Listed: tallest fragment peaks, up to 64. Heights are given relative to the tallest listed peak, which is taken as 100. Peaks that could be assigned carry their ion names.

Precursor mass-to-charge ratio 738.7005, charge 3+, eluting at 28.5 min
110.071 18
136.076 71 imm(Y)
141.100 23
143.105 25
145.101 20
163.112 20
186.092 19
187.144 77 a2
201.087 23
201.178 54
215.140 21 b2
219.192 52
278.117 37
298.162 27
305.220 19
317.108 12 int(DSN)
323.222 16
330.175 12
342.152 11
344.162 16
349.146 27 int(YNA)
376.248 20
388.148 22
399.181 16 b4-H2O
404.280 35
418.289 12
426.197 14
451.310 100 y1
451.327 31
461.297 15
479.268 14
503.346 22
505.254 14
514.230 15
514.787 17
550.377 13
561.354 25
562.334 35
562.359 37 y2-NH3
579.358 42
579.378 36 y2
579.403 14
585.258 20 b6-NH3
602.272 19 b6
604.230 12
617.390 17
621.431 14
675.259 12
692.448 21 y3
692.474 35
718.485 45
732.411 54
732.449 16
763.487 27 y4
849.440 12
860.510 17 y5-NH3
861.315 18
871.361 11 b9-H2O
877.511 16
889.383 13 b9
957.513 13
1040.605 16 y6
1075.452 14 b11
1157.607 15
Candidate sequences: {"TIDSNASEAEGVYNALQK[iTRAQ8plex]": "confident"}
Mods: an iTRAQ 8-plex tag on K18
Molecular formula: C87[13C]7H152N25[15N]O35
Theoretical neutral mass: 2213.1119 Da
Mass error: -14.5 ppm
Matched intensity: 35%
Bond coverage: 9 of 17
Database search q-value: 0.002
Organism: Arachis hypogaea
Precursor neutral mass: 2213.080 Da
Order taken from the database: T1-I2, D3-A6, S7-A9, E10-G11, Y13-N14

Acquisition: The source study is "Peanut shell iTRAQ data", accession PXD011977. This sample is of Arachis hypogaea origin. Recorded for this sample: run type: fraction series; material: shell; extract: high-pH reversed-phase peptide fraction; itraq channels: mixed treatment conditions. Digested with trypsin. Acquisition was done on TripleTOF 5600.